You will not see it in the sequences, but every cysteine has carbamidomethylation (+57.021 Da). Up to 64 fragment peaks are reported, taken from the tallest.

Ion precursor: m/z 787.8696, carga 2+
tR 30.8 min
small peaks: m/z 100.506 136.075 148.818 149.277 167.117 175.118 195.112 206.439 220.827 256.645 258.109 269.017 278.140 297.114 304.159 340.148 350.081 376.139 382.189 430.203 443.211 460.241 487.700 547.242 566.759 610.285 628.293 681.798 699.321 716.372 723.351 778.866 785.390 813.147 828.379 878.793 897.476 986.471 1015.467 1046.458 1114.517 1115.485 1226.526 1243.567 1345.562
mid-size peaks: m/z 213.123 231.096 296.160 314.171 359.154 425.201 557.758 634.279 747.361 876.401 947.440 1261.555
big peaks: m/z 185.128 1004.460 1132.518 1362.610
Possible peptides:
1. [Acetyl]-AVTEQGAELSNEER (secure)
PTMs: acetylation on the N-terminus | Elemental formula: C63H103N19O28 | Mass error: +1.7 ppm | Cleavages seen: 11 of 13 | Protein match: 14-3-3 protein theta (YWHAQ, P27348) | Precursor neutral mass: 1573.725 Da | Residues whose order the peaks leave open: A1-V2, N11-E12
Explained peaks: 175.118 y1 | 185.128 a2 | 195.112 b2-H2O | 213.123 b2 | 231.096 internal-TE | 258.109 internal-EQ | 296.160 b3-H2O | 304.159 y2 | 314.171 b3 | 359.154 internal-TEQ | 425.201 b4-H2O | 443.211 b4 | 547.242 y4 | 557.758 y10-H2O++ | 566.759 y10++ | 610.285 b6-H2O | 628.293 b6 | 634.279 y5 | 681.798 y12++ | 699.321 b7 | 747.361 y6 | 778.866 prec-H2O++ | 828.379 b8 | 876.401 y7 | 947.440 y8 | 1004.460 y9 | 1114.517 y10-H2O | 1115.485 y10-NH3 | 1132.518 y10 | 1243.567 y11-H2O | 1261.555 y11 | 1345.562 y12-NH3 | 1362.610 y12

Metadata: The analysed material came from Homo sapiens. Proteins were proteolysed with trypsin. Spectra were acquired by HCD fragmentation.